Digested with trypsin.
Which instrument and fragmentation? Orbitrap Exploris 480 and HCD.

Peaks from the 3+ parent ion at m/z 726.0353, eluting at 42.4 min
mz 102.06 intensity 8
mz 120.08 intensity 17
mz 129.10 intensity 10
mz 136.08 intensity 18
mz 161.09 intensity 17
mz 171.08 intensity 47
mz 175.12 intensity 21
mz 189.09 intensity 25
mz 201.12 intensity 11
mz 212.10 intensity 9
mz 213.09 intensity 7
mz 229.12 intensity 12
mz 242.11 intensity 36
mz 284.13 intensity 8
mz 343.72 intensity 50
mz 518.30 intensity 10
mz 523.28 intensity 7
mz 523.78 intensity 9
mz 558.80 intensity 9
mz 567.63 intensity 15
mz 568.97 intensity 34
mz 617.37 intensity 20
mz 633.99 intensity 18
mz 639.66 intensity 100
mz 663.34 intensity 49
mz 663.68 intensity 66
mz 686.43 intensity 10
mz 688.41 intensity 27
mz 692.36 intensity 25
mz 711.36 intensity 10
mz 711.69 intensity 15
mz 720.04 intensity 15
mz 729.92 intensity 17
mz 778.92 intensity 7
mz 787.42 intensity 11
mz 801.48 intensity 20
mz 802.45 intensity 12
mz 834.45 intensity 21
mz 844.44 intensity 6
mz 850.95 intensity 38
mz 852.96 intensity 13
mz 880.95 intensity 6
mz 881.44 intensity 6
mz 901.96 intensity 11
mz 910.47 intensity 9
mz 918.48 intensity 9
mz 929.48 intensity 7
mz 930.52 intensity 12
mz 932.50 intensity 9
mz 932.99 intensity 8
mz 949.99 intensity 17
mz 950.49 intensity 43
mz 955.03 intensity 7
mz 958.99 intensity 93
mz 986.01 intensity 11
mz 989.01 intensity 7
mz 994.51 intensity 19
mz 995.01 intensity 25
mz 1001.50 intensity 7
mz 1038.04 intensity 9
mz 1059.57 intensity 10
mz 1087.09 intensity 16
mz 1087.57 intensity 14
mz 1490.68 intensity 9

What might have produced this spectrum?
1. TSAPDMDSLRAMVDLLRER - 99%

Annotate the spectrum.
175.12 -> y1; 686.43 -> y5; 343.72 -> y5²⁺; 729.92 -> y12²⁺; 787.42 -> y13²⁺; 852.96 -> y14²⁺; 910.47 -> y15²⁺; 958.99 -> y16²⁺; 639.66 -> y16³⁺; 994.51 -> y17²⁺; 663.34 -> y17³⁺; 1038.04 -> y18²⁺; 692.36 -> y18³⁺; 189.09 -> b2; 1490.68 -> b14; 1001.50 -> b18²⁺; 778.92 -> y13-NH3²⁺; 844.44 -> y14-NH3²⁺; 901.96 -> y15-NH3²⁺; 949.99 -> y16-H2O²⁺; 950.49 -> y16-NH3²⁺; 986.01 -> y17-NH3²⁺; 171.08 -> b2-H2O; 242.11 -> b3-H2O; 161.09 -> a2; 720.04 -> prec-H2O³⁺; 201.12 -> internal SL; 213.09 -> internal PD; 229.12 -> internal DL; 284.13 -> internal APD; 102.06 -> immonium E; 663.68 -> y17³⁺ iso1; 995.01 -> y17²⁺ iso1